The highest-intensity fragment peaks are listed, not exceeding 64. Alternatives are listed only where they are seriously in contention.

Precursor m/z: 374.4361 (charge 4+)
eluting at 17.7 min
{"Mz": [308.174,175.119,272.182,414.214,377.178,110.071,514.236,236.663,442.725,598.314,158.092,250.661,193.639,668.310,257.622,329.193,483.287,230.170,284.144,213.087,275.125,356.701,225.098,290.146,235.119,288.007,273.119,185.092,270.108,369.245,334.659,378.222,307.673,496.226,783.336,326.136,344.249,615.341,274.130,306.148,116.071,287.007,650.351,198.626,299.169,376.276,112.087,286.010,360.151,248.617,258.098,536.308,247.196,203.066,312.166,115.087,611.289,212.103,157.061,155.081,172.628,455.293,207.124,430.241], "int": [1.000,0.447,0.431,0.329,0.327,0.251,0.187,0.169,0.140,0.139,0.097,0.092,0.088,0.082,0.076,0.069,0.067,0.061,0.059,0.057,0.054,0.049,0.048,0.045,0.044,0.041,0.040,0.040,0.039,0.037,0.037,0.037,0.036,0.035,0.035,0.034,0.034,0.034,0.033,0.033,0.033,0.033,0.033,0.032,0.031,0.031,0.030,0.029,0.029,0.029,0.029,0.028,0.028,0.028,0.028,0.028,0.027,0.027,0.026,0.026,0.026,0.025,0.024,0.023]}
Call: [TMT6plex]-RNDPDGPHSDR (almost certain, 99%)
Modified residues: a TMT 6/10/11-plex tag on the N-terminus | Elemental formula: C57[13C]4H96N21[15N]O22 | Calculated mass: 1493.7174 Da | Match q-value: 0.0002 | Source protein: Dipeptidyl peptidase 8 (DPP8, Q6V1X1) | Precursor neutral mass: 1493.715 Da
Labelled peaks:
b3++: 308.174
y1: 175.119
b5++: 414.214
y3: 377.178
immonium H: 110.071
y4: 514.236
b6++: 442.725
b3-NH3: 598.314
y1-NH3: 158.092
b2++: 250.661
b1++: 193.639
y6: 668.310
y4++: 257.622
b2-NH3: 483.287
cleaved tag: 230.170
int. DP: 213.087
b4++: 356.701
int. HS: 225.098
y2: 290.146
int. PH: 235.119
y2-NH3: 273.119
int. DP-CO: 185.092
int. PDG: 270.108
y6++: 334.659
y4-H2O: 496.226
y7: 783.336
b3: 615.341
y5++: 306.148
b3-H2O++: 299.169
immonium R-NH3: 112.087
y3-NH3: 360.151
y4-H2O++: 248.617
int. SD: 203.066
y5: 611.289
int. GP: 155.081
int. PH-CO: 207.124

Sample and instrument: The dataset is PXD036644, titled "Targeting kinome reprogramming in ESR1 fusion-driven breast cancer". Species listed for the study: Homo sapiens and Mus musculus. Peptides were generated by digestion with trypsin. Spectra were recorded on LTQ Orbitrap using HCD fragmentation.